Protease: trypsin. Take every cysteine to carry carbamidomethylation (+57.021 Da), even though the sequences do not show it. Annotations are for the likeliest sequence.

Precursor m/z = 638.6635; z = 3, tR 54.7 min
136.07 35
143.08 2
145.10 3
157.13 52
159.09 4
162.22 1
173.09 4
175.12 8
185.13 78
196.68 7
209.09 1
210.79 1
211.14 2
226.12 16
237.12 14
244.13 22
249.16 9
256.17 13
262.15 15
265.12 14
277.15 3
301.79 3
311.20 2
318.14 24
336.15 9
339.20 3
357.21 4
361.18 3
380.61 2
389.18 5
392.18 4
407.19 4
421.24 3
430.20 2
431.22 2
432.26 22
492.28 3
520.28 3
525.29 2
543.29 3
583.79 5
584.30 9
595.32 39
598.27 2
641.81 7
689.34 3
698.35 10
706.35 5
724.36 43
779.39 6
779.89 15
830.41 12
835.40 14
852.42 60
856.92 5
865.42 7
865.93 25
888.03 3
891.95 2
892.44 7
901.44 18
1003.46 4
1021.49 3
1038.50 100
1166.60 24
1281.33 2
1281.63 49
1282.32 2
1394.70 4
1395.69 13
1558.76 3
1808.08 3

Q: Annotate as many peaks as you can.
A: 175.12 y1 | 262.15 y2 | 432.26 y4 | 595.32 y5 | 724.36 y6 | 852.42 y7 | 1038.50 y8 | 1166.60 y9 | 1281.63 y10 | 1394.70 y11 | 779.39 y12^2 | 185.13 b2 | 256.17 b3 | 357.21 b4 | 520.28 b5 | 706.35 y6-18 | 835.40 y7-17 | 689.34 y11-17^2 | 856.92 y14-17^2 | 891.95 y15-18^2 | 892.44 y15-17^2 | 339.20 b4-18 | 157.13 a2 | 143.08 int(AA) | 145.10 int(AT-28) | 173.09 int(AT) | 237.12 int(TY-28) | 244.13 int(DK) | 249.16 int(YI-28) | 265.12 int(TY) | 277.15 int(YI) | 318.14 int(ATY-18) | 336.15 int(ATY) | 392.18 int(YID) | 407.19 int(AATY) | 543.29 int(IDKW) | 159.09 immonium W

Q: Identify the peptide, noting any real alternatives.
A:
1. IAATYIDKWQEYGISR (0.99)

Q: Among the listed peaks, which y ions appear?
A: y1, y2, y4, y5, y6, y7, y8, y9, y10, y11 and y12.

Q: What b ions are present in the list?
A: b2, b3, b4 and b5.